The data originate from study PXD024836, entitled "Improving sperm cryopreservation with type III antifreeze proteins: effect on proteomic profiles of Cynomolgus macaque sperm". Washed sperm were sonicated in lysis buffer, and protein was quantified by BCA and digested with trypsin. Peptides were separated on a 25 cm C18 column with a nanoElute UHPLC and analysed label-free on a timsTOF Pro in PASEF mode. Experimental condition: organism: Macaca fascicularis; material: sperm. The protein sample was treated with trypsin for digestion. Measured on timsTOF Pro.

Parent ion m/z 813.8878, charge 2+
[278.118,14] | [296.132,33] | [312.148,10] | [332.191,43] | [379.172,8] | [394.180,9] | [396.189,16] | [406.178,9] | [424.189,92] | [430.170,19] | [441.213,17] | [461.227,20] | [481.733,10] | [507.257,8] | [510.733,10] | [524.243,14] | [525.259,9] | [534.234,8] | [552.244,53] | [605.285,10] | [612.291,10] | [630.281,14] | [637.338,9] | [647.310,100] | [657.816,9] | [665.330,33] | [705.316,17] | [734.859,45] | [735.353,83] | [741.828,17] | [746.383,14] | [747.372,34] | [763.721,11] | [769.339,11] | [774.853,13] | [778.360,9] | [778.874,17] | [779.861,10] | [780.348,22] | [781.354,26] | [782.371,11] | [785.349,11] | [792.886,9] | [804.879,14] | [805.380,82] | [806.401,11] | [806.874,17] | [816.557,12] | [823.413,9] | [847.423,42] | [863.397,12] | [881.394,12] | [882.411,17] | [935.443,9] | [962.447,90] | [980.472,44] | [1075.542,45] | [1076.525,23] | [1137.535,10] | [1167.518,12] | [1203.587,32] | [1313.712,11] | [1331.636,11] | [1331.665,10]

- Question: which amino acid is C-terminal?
  K, lysine.

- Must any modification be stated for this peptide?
  The answer is no.

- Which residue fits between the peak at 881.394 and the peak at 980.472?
  For a gap of 99.078, the match is valine (V), with residue mass 99.068.

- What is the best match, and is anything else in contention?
  ASHQQLDTVWENAK
Certainty: firm, 99%

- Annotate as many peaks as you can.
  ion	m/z
y3	332.191
y4	461.227
y5	647.310
y6	746.383
y7	847.423
y8	962.447
y8(2+)	481.733
y9	1075.542
y10	1203.587
y11	1331.665
y12(2+)	734.859
y13(2+)	778.360
b3	296.132
b4	424.189
b5	552.244
b6	665.330
b7	780.348
b8	881.394
b8(2+)	441.213
b9	980.472
b12(2+)	705.316
y5-NH3	630.281
y11-NH3(2+)	657.816
b3-H2O	278.118
b4-H2O	406.178
b5-H2O	534.234
b8-H2O	863.397
a6	637.338
p-H2O(2+)	804.879
p-NH3(2+)	805.380
internal-HQQ	394.180
internal-WEN	430.170

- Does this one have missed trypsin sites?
  The peptide contains none.

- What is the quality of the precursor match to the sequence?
  The computed m/z is 813.8972; the error is therefore -11.5 ppm.

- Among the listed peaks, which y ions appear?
  y3, y4, y5, y6, y7, y8, y9, y10, y11, y12 and y13.